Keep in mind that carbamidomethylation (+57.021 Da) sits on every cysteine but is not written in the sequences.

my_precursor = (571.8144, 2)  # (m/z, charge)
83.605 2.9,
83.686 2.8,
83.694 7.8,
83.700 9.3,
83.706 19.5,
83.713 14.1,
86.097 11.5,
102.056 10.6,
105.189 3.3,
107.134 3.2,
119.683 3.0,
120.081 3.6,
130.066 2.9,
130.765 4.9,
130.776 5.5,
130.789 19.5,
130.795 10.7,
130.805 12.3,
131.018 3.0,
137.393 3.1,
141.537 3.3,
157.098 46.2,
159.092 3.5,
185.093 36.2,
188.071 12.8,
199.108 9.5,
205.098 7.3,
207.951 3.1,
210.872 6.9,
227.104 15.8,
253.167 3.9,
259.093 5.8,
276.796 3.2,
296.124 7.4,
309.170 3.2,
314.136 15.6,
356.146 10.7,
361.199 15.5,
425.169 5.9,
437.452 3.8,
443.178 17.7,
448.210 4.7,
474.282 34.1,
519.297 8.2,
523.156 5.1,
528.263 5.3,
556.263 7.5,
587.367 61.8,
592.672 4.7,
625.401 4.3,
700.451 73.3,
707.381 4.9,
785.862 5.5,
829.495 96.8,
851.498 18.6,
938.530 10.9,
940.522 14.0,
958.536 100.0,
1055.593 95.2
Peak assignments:
205.098,y1+
361.199,y2+
474.282,y3+
587.367,y4+
700.451,y5+
829.495,y6+
958.536,y7+
1055.593,y8+
185.093,b2+
314.136,b3+
443.178,b4+
556.263,b5+
938.530,b8+
940.522,y7-H2O+
519.297,y8-H2O++
296.124,b3-H2O+
425.169,b4-H2O+
157.098,a2+
528.263,a5+
199.108,int PE-CO
227.104,int PE
259.093,int EE
356.146,int PEE
86.097,imm L/I
102.056,imm E
159.092,imm W
Candidates:
#1 SPEELLLRW (99%)
Modified residues: none; Molecular formula: C53H83N13O15; Precursor mass error: +1.0 ppm; Explained intensity: 77%; Neutral mass: 1141.614 Da; Order not shown by the fragments: none

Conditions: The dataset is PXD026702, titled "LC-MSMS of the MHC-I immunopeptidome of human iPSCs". organism=Homo sapiens. The peptides went into the measurement without being digested by a protease. Recorded on Q Exactive HF.